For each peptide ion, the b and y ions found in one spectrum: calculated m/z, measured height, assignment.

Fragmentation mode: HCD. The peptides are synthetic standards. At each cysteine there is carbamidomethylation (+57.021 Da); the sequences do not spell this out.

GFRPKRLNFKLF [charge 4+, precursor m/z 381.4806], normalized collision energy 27
166.086 ... 68% y1
181.103 ... 8% b3 2+
205.097 ... 2% b2
248.154 ... 2% b6 3+
277.670 ... 1% y4 2+
279.170 ... 8% y2
323.863 ... 1% b8 3+
361.198 ... 11% b3
371.727 ... 3% b6 2+
388.241 ... 15% y9 3+
407.265 ... 4% y3
415.584 ... 33% b10 3+
428.269 ... 9% b7 2+
440.275 ... 48% y10 3+
453.279 ... 50% b11 3+
469.285 ... 4% y7 2+
485.291 ... 18% b8 2+
489.298 ... 54% y11 3+
533.332 ... 5% y8 2+
554.334 ... 2% y4
558.825 ... 31% b9 2+
581.858 ... 11% y9 2+
622.872 ... 100% b10 2+
659.909 ... 3% y10 2+

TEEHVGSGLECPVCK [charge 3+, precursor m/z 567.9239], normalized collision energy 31
147.113 ... 16% y1
231.098 ... 11% b2
252.136 ... 16% y4 2+
307.143 ... 43% y2
332.151 ... 17% y5 2+
396.673 ... 3% y6 2+
399.175 ... 6% b8 2+
406.212 ... 11% y3
453.215 ... 2% y7 2+
455.717 ... 5% b9 2+
497.199 ... 14% b4
503.265 ... 100% y4
520.238 ... 4% b10 2+
596.267 ... 19% b5
653.289 ... 5% b6
663.295 ... 46% y5
736.337 ... 5% y13 2+
740.321 ... 5% b7
792.338 ... 37% y6
797.342 ... 46% b8
905.422 ... 4% y7
910.427 ... 26% b9
1039.469 ... 20% b10

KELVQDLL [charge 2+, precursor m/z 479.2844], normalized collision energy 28
132.102 ... 40% y1
245.186 ... 9% y2
258.145 ... 4% b2
299.682 ... 7% b5 2+
357.195 ... 12% b6 2+
360.213 ... 2% y3
371.229 ... 8% b3
413.737 ... 1% b7 2+
470.297 ... 19% b4
488.271 ... 3% y4
587.340 ... 1% y5
598.356 ... 9% b5
713.383 ... 100% b6
826.467 ... 44% b7